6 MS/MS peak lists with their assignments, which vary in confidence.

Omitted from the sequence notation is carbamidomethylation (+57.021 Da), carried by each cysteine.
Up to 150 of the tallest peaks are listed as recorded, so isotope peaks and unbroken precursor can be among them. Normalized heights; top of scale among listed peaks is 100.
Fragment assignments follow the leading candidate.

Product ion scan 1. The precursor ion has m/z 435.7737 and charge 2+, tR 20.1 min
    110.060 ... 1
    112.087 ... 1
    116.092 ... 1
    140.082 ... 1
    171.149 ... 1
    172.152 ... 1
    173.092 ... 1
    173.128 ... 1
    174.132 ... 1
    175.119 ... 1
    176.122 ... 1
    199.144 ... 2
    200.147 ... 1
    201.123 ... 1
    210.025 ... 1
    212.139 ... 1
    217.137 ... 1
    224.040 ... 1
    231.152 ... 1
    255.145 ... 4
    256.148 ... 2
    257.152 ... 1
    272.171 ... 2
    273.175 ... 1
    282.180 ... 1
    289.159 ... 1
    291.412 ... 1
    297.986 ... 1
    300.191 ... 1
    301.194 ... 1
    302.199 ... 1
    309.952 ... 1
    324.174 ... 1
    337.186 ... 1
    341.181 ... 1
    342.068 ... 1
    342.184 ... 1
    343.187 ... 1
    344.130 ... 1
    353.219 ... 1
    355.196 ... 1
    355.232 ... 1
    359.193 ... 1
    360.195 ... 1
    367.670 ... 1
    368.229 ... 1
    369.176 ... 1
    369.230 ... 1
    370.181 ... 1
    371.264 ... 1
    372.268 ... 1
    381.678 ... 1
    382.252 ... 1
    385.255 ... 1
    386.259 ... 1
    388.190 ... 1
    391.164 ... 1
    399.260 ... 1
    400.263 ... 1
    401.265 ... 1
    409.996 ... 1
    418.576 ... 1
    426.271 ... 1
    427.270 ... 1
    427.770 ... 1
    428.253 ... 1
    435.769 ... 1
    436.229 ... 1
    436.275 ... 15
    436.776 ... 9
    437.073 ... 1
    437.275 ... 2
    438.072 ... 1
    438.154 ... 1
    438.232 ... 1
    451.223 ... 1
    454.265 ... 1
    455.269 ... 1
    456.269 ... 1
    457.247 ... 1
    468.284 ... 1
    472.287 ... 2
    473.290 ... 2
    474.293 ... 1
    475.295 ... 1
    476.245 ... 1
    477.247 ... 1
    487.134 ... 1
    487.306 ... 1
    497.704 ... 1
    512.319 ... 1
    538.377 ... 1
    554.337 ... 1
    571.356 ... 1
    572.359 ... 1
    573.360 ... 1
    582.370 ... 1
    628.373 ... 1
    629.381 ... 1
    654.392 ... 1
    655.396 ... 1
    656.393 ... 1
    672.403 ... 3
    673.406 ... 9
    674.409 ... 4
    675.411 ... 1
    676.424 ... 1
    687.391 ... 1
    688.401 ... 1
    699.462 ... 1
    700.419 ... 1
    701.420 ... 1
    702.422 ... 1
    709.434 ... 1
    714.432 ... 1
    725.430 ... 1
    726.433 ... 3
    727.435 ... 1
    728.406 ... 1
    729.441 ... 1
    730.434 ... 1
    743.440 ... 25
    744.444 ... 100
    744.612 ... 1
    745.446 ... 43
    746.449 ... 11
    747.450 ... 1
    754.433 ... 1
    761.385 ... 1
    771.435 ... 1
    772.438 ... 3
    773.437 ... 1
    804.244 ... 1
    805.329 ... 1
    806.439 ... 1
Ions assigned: 300.191 y3, 714.432 y7, 571.356 b5, 282.180 y3-H2O, 554.337 b5-NH3, 112.087 imm R-NH3
Plausible peptides:
* RSLLTPAI, probability 50%

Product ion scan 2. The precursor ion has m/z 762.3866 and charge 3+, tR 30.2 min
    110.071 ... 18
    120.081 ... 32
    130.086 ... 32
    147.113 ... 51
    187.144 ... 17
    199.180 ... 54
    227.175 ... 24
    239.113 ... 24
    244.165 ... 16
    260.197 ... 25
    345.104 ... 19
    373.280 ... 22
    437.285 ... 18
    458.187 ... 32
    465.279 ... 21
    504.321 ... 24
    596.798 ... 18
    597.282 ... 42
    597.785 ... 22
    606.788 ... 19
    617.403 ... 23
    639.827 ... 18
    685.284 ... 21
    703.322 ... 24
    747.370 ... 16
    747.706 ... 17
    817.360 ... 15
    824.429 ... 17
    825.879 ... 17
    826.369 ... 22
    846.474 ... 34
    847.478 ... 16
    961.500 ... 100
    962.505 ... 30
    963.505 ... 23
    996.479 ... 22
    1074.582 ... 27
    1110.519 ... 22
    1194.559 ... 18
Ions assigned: 147.113 y1, 260.197 y2, 373.280 y3, 187.144 y3^2, 504.321 y4, 617.403 y5, 846.474 y7, 961.500 y8, 1074.582 y9, 227.175 b2, 465.279 b4, 824.429 b7, 996.479 b9, 1110.519 b10, 130.086 y1-NH3, 597.282 b11-H2O^2, 825.879 b15-H2O^2, 826.369 b15-NH3^2, 199.180 a2, 437.285 a4, 239.113 internal TH, 345.104 internal DND, 458.187 internal LDND, 110.071 imm H, 120.081 imm F, 597.785 b11-H2O^2 iso1, 847.478 y7 iso1, 962.505 y8 iso1, 963.505 y8 iso2
Plausible peptides:
* IITHPN[Deamidated]FN[Deamidated]GNTLDNDIMLIK, probability 90%
Elemental formula: C101H161N25O33S
Bonds covered: 13 of 19

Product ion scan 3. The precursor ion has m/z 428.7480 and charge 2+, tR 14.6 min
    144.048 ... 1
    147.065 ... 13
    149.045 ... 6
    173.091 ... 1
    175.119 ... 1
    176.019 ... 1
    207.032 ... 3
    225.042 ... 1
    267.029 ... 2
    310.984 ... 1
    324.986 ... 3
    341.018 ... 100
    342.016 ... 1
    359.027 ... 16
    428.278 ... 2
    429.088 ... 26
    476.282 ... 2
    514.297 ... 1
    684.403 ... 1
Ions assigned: 514.297 y5, 684.403 y7, 173.091 b2
Plausible peptides:
* ATVAQAAPK, probability 60%

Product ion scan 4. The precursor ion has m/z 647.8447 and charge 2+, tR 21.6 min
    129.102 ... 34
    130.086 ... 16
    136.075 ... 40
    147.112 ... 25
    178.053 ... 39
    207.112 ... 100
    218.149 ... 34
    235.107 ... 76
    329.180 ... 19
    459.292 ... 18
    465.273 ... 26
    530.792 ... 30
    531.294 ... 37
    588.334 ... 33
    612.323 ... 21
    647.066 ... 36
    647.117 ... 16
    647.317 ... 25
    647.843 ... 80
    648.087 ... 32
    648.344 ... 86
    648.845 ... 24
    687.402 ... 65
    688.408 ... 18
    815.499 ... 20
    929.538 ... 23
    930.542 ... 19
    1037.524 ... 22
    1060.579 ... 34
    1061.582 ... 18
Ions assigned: 147.112 y1, 218.149 y2, 459.292 y4, 588.334 y5, 687.402 y6, 815.499 y7, 929.538 y8, 465.273 y8^2, 1060.579 y9, 530.792 y9^2, 612.323 y10^2, 235.107 b2, 129.102 y1-H2O, 130.086 y1-NH3, 329.180 y3-NH3, 207.112 a2, 647.843 precursor^2, 136.075 imm Y, 531.294 y9^2 iso1, 648.344 precursor^2 iso1, 648.845 precursor^2 iso2, 688.408 y6 iso1, 930.542 y8 iso1, 1061.582 y9 iso1
Plausible peptides:
* AYMNKVELQAK, probability 99%
Elemental formula: C57H95N15O17S
Bonds covered: 9 of 10
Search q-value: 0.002

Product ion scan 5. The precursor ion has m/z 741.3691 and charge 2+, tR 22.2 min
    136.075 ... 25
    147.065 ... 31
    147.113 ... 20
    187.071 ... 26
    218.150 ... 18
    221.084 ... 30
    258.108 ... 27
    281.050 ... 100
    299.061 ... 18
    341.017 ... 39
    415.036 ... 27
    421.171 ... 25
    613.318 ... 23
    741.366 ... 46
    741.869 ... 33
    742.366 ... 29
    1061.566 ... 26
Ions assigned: 147.113 y1, 218.150 y2, 1061.566 y9, 187.071 b2, 258.108 b3, 421.171 b4, 741.366 precursor^2, 136.075 imm Y, 741.869 precursor^2 iso1, 742.366 precursor^2 iso2
Plausible peptides:
* DAAYMNKVELEAK, probability 90%
Elemental formula: C64H104N16O22S
Bonds covered: 5 of 12
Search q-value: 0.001

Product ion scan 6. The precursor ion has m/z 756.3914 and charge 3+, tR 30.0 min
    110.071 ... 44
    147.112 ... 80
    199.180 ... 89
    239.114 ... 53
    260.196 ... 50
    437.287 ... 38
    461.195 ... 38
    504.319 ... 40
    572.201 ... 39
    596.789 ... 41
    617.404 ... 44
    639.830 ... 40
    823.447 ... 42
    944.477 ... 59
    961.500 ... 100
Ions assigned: 147.112 y1, 260.196 y2, 596.789 y11^2, 961.500 b8, 944.477 b8-NH3
Plausible peptides:
* QILSDFKELTGIDMNVSDLK with an M+1 precursor, probability 55%

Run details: The digest was prepared with trypsin. The data come from Orbitrap Astral.